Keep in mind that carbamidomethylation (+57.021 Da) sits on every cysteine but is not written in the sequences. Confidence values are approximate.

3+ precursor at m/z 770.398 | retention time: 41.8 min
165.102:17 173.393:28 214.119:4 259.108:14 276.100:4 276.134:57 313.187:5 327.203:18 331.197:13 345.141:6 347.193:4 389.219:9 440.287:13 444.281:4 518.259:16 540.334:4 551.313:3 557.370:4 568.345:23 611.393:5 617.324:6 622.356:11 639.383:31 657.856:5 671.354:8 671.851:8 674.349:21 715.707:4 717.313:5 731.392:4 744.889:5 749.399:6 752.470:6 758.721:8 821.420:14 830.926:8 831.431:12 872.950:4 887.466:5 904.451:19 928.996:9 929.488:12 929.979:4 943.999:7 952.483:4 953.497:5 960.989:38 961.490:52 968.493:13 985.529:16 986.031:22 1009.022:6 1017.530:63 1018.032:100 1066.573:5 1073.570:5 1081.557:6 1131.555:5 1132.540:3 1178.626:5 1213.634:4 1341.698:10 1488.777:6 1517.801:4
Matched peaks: y3+ (347.193), y5+ (518.259), y6+ (617.324), y7+ (674.349), y8+ (821.420), y10+ (1131.555), y13++ (749.399), y14++ (830.926), y15++ (904.451), y16++ (960.989), y17++ (1017.530), b2+ (276.134), b3+ (389.219), b7+ (968.493), b9+ (1178.626), b10+ (1341.698), b10++ (671.354), b11+ (1488.777), b11++ (744.889), b18++ (1081.557), y16-CH4SO++ (928.996), y16-NH3++ (952.483), y17-CH4SO++ (985.529), y17-NH3++ (1009.022), b2-NH3+ (259.108), b14-H2O++ (887.466), internal GVG (214.119), b10++ isotope (671.851), y14++ isotope (831.431), y16++ isotope (961.490), y17-CH4SO++ isotope (986.031), y17++ isotope (1018.032)
Assignment: FQILM(+15.99)YRPLYFFGVGNKAE - 98%
Molecular formula: C111H161N25O27S
Calculated monoisotopic mass: 2308.1714 Da
Explained intensity: 68%
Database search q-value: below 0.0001
Protein: Periplasmic oligopeptide-binding protein (oppA, A0A0D8FXN5)
Protein positions: 89-107
Taxon: Ferrimicrobium acidiphilum
Observed mass: 2308.172 Da

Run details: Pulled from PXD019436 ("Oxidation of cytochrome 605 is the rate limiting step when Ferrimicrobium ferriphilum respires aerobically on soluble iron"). Organism of origin: Ferrimicrobium acidiphilum DSM 19497. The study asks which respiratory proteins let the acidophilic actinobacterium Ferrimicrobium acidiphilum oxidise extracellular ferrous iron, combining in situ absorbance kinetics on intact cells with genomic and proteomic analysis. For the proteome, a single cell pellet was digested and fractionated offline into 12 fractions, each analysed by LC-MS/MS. Recorded for this sample: run type: fraction series; strain: DSM 19497; material: cells; fraction: basic reverse phase fraction 11. Digestion enzyme: trypsin. Measured on Orbitrap Fusion (HCD).